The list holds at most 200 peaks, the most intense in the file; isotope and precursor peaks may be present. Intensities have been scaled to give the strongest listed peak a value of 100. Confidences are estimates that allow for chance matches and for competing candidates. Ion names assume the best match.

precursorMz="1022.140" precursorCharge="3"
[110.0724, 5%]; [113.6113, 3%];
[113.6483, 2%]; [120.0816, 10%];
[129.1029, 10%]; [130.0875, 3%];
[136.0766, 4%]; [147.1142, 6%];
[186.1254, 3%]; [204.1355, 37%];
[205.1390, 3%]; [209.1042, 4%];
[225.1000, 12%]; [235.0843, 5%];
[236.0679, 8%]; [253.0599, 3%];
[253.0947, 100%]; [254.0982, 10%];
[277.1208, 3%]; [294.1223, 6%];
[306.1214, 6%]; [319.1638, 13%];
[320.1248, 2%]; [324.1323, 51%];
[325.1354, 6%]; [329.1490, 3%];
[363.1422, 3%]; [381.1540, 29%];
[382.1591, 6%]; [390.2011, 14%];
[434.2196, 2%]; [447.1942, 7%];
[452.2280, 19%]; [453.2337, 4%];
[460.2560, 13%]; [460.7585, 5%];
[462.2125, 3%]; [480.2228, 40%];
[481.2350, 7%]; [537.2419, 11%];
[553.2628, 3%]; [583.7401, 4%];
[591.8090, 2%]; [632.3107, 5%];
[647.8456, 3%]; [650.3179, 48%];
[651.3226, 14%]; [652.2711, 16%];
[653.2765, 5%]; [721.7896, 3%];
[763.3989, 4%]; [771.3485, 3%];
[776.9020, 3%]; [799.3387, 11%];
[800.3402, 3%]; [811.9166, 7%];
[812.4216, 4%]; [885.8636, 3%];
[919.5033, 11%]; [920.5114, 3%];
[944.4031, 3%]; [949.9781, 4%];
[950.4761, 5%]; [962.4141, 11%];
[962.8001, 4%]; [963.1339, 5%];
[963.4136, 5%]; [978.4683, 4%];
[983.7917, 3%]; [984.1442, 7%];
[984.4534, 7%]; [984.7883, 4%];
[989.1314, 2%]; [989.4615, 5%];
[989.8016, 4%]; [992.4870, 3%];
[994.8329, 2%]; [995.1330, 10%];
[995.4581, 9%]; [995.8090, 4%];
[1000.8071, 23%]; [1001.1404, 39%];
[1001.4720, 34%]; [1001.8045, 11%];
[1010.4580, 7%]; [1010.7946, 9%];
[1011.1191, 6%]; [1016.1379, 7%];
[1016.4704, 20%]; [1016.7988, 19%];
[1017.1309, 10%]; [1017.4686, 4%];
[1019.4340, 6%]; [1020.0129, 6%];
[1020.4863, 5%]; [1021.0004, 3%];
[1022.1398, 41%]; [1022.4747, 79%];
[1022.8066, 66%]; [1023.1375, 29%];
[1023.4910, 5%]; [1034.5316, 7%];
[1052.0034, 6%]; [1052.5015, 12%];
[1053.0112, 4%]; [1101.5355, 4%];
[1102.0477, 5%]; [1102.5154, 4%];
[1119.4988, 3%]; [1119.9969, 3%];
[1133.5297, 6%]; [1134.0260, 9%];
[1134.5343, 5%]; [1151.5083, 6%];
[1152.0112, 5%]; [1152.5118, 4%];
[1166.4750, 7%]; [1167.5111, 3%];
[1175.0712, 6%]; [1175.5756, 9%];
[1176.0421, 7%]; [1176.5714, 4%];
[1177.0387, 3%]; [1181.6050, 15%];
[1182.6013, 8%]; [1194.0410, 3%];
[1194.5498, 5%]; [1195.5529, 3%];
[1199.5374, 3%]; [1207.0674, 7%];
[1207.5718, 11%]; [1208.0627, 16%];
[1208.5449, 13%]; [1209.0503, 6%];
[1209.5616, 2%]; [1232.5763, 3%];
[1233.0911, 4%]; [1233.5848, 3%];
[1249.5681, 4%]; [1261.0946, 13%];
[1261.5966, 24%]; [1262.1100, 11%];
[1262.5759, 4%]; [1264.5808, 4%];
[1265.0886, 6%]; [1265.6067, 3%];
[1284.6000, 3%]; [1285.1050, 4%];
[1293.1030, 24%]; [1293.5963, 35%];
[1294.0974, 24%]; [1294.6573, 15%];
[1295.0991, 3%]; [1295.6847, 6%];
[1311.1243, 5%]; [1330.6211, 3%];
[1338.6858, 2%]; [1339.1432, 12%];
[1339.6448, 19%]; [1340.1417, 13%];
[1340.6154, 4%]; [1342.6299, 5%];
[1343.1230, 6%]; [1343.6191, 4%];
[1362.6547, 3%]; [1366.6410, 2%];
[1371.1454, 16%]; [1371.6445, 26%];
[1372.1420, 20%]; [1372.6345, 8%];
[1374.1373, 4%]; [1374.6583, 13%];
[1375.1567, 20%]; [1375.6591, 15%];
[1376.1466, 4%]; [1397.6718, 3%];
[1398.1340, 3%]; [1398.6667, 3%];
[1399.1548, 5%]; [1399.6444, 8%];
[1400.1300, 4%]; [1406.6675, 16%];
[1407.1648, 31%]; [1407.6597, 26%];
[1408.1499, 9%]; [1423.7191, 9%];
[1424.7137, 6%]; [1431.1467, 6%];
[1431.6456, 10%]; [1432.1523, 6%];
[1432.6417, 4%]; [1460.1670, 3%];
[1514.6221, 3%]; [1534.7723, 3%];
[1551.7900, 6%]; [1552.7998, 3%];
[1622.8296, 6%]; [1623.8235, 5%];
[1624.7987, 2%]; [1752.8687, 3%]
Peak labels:
y1: 147.11
y2: 204.14
y3: 319.16
y4: 390.20
y5: 553.26
y6: 650.32
y7: 763.40
y8: 919.50
y8^2: 460.26
y9: 1034.53
y10: 1181.61
y11^2: 647.85
y12: 1423.72
y13: 1551.79
y14: 1622.83
y14^2: 811.92
y16^2: 949.98
y18^2: 1052.00
y19^2: 1133.53
y20^2: 1207.07
y21^2: 1264.58
y22^2: 1293.10
y23^2: 1342.63
y24^2: 1371.15
y25^2: 1406.67
y26^3: 983.79
b2: 253.09
b3: 324.13
b4: 381.15
b5: 480.22
b6: 537.24
b7: 652.27
b8: 799.34
b9: 962.41
b10: 1019.43
b11: 1166.48
b11^2: 583.74
b13^2: 721.79
b16^2: 885.86
b20^2: 1151.51
b25^2: 1431.15
y1-18: 129.10
y1-17: 130.09
y2-18: 186.13
y6-18: 632.31
y13-17: 1534.77
y19-64^2: 1101.54
y20-64^2: 1175.07
y21-64^2: 1232.58
y22-64^2: 1261.09
y22-17^2: 1284.60
y24-64^2: 1339.14
y25-64^2: 1374.66
y25-18^2: 1397.67
y25-17^2: 1398.13
b2-18: 235.08
b3-18: 306.12
b4-18: 363.14
b5-18: 462.21
b9-18: 944.40
b21-17^2: 1199.54
a2: 225.10
a5: 452.23
a8: 771.35
prec-64^3: 1000.81
prec-18^3: 1016.14
prec-17^3: 1016.47
prec^3: 1022.14
internal HA: 209.10
internal FE: 277.12
internal GDF: 320.12
internal EAQ: 329.15
H immonium: 110.07
F immonium: 120.08
Y immonium: 136.08
y2 13C: 205.14
b2 13C: 254.10
b3 13C: 325.14
b4 13C: 382.16
a5 13C: 453.23
y8^2 13C: 460.76
y6 13C: 651.32
b7 13C: 653.28
b8 13C: 800.34
y14^2 13C: 812.42
y8 13C: 920.51
y16^2 13C: 950.48
b9 13C: 963.41
prec-64^3 13C: 1001.14
prec-64^3 13C2: 1001.47
prec-64^3 13C3: 1001.80
prec-17^3 13C: 1016.80
prec-17^3 13C2: 1017.13
prec-17^3 13C3: 1017.47
prec^3 13C: 1022.47
prec^3 13C2: 1022.81
prec^3 13C3: 1023.14
y18^2 13C: 1052.50
y18^2 13C2: 1053.01
y19^2 13C: 1134.03
y19^2 13C2: 1134.53
b20^2 13C: 1152.01
b20^2 13C2: 1152.51
y20-64^2 13C: 1175.58
y10 13C: 1182.60
y20^2 13C: 1207.57
y22-64^2 13C: 1261.60
y21^2 13C: 1265.09
y22-17^2 13C: 1285.11
y22^2 13C: 1293.60
y22^2 13C2: 1294.10
y24-64^2 13C: 1339.64
y24-64^2 13C2: 1340.14
y23^2 13C: 1343.12
y23^2 13C2: 1343.62
y24^2 13C: 1371.64
y24^2 13C2: 1372.14
y24^2 13C3: 1372.63
y25-64^2 13C: 1375.16
y25-64^2 13C2: 1375.66
y25^2 13C: 1407.16
y25^2 13C2: 1407.66
y25^2 13C3: 1408.15
y12 13C: 1424.71
b25^2 13C: 1431.65
b25^2 13C2: 1432.15
b25^2 13C3: 1432.64
y13 13C: 1552.80
y14 13C: 1623.82
Best hit: DHAGVGDFYGM[+15.9949]FEAQEIFDRIPYADGK
Confidence: 99%
Calculated mass: 3063.3709 Da; Protein: sulfate adenylyltransferase (sat, A0A4P6HMC6); Location: 308-334

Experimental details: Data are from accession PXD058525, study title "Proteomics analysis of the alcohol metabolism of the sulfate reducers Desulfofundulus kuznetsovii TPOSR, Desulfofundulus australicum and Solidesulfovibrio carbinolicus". The sample: material: cells; genotype: wild type; treatment: electron donor: ethanol; dose: 20 mM; medium: sulfate basal medium with cobalt and vitamin B12; time: mid-exponential phase. Peptides were generated by digestion with trypsin. Spectra were recorded on Orbitrap Exploris 480 using HCD fragmentation.